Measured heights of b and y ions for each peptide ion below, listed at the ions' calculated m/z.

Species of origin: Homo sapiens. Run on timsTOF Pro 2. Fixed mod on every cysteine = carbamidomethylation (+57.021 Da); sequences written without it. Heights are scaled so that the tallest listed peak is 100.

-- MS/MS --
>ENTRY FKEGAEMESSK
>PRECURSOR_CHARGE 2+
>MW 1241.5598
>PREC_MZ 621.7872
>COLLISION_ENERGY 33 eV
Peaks
234.145, 100 <y2>
276.171, 63 <b2>
581.260, 65 <y5>
662.314, 44 <b6>
781.340, 23 <y7>
793.355, 36 <b7>
838.361, 64 <y8>
967.404, 39 <y9>
1009.430, 11 <b9>

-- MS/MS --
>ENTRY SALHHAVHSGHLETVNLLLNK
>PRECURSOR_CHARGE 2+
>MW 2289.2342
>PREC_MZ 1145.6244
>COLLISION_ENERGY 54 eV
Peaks
409.219, 85 <b4>
617.315, 50 <b6>
714.451, 92 <y6>
716.384, 66 <b7>
853.443, 100 <b8>
940.475, 68 <b9>
997.496, 84 <b10>
1134.555, 68 <b11>

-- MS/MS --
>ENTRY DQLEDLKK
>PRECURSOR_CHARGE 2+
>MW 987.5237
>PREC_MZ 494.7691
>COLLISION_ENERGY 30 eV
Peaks
244.093, 36 <b2>
275.208, 93 <y2>
357.177, 53 <b3>
388.292, 68 <y3>
503.319, 16 <y4>
601.246, 42 <b5>
632.361, 100 <y5>
745.445, 80 <y6>
873.504, 35 <y7>

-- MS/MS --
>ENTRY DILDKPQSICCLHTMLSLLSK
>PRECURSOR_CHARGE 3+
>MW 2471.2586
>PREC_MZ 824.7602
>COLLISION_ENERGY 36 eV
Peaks
229.118, 38 <b2>
571.834, 47 <y10(2+)>
585.324, 24 <b5>
585.795, 48 <b10(2+)>
682.377, 29 <b6>
810.436, 20 <b7>
831.922, 36 <y14(2+)>
892.517, 25 <y8>
897.468, 27 <b8>
944.478, 100 <y16(2+)>
1010.552, 18 <b9>
1063.526, 52 <b18(2+)>
1066.039, 31 <y18(2+)>
1122.581, 43 <y19(2+)>